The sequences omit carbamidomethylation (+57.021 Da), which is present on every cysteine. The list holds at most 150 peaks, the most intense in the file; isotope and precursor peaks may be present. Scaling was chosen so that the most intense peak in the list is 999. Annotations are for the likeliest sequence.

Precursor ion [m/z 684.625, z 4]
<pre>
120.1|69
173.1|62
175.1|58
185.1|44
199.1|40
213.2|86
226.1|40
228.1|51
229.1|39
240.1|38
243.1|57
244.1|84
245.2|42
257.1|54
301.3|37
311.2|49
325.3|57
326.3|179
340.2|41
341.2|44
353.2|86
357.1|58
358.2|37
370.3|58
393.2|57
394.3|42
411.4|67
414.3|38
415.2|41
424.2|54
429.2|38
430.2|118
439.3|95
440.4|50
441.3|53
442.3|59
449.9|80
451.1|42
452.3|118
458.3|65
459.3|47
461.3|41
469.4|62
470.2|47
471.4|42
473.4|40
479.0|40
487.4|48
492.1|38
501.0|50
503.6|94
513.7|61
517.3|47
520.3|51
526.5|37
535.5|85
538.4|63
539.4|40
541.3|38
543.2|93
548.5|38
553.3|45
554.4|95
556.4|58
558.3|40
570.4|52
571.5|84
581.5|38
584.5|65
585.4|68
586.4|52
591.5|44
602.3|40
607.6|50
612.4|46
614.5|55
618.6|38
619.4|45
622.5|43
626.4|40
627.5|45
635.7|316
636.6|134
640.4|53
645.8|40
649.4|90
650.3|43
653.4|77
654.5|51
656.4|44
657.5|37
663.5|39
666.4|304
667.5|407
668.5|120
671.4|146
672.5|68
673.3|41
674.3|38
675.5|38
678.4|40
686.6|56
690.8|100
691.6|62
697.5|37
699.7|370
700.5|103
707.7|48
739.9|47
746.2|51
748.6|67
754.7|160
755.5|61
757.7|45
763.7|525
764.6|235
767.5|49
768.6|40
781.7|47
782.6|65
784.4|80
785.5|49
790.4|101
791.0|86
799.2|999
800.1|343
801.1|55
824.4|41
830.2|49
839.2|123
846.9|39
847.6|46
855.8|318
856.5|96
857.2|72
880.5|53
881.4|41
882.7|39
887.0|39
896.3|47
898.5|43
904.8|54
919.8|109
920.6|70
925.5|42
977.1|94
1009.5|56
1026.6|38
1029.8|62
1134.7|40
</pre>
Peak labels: 175.1 [y1], 430.2 [y4], 535.5 [y9^2], 635.7 [y11^2], 699.7 [y12^2], 763.7 [y13^2], 799.2 [y14^2], 855.8 [y15^2], 919.8 [y16^2], 257.1 [b2], 556.4 [b5], 671.4 [b6], 898.5 [b8], 353.2 [b3-NH3], 452.3 [b4-NH3], 672.5 [b6 isotope]
Top hit: QQIVSDLNQLAQQTVLELQRPSAR, probability 0.99
Modifications: none | Elemental formula: C116H199N37O39 | Theoretical neutral mass: 2734.4726 Da | Bonds covered: 12 of 23 | Species: Toxoplasma gondii

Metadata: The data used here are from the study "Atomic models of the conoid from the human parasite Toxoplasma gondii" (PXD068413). Taxonomy: Toxoplasma gondii. Peptides were generated by digestion with trypsin. The mass spectrometer was Orbitrap Eclipse. Fragment m/z values are accurate only to about 0.5.